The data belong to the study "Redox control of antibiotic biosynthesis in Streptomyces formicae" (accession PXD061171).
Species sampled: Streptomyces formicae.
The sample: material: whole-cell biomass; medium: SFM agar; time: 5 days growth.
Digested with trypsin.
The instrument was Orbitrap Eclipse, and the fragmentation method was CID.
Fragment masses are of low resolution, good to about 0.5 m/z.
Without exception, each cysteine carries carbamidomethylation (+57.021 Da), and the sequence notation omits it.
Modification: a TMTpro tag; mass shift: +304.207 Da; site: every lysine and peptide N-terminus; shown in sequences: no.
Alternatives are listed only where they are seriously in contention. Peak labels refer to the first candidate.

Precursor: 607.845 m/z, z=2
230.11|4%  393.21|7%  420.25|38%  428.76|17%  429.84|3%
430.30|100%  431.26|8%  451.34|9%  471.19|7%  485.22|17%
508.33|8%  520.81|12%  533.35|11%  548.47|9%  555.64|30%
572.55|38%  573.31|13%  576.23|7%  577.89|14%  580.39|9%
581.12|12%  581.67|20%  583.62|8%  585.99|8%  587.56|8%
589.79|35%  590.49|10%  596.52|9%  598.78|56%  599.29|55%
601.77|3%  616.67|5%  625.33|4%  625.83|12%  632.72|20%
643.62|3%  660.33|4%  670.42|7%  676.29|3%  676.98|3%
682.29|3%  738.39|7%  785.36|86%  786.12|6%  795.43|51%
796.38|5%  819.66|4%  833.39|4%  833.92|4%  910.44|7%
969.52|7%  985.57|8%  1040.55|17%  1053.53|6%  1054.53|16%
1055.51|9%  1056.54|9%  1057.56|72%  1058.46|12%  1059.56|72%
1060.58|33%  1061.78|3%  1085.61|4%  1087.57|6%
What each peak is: 430.30 = y4, 682.29 = y6, 795.43 = y7, 420.25 = b1, 533.35 = b2, 670.42 = b3, 785.36 = b4, 428.76 = b5++, 969.52 = b6, 485.22 = b6++, 1040.55 = b7, 520.81 = b7++, 598.78 = parent-H2O++, 431.26 = y4 isotope, 796.38 = y7 isotope
Proposed sequence: DLHDAIAR
Probability correct: 99%
Elemental formula: C46[13C]7H88N14[15N]2O16 | Theoretical neutral mass: 1213.6740 Da | Cleavages seen: 7 of 7 | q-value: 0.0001 | Species: Streptomyces formicae | Order not shown by the fragments: none